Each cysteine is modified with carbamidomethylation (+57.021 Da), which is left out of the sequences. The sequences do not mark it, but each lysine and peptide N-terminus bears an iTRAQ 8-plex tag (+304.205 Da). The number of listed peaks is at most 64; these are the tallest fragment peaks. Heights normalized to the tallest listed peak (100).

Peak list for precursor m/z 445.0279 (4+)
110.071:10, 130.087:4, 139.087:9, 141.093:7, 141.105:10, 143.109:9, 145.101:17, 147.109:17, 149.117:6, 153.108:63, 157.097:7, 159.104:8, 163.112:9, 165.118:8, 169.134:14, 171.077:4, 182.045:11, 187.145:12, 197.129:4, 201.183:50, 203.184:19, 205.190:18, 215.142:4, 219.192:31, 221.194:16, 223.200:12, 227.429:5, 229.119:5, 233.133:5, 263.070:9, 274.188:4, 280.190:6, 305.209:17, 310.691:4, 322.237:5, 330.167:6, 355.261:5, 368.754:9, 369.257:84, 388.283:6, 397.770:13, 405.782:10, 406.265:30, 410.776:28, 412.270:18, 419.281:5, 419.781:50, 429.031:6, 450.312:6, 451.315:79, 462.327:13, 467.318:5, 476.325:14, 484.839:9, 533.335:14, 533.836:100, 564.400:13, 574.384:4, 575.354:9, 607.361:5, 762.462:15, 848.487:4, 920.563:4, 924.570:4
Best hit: KTLDM[Oxidation]IK [fairly confident]; or KTLDM[Oxidation]LK [doubtful]
These differ only by I and L, which have the same mass.
Mods: oxidation on M5 | Chemical formula: C58[13C]21H141N18[15N]3O21S | Precursor error: -6.9 ppm | Bond coverage: 6 of 6 | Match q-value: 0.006 | Neutral mass: 1776.082 Da | Stretches of unproven order: none
Identified fragments for the first candidate: b4^2 533.84, b1^2 369.26, y1 451.32, b2^2 419.78, b2-18^2 410.78, whole tag 305.21, y4-64 762.46, b3^2 476.33, y2 564.40, prec-64^4 429.03, b3-18^2 467.32, b5^2 607.36, y2-17^2 274.19

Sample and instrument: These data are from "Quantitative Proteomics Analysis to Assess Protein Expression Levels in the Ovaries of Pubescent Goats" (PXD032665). Species: Capra hircus. The sample: strain: Anhui white goat; material: ovary; itraq mix: prepubertal and pubertal ovaries. Proteins were proteolysed with trypsin. Data were collected on Q Exactive HF.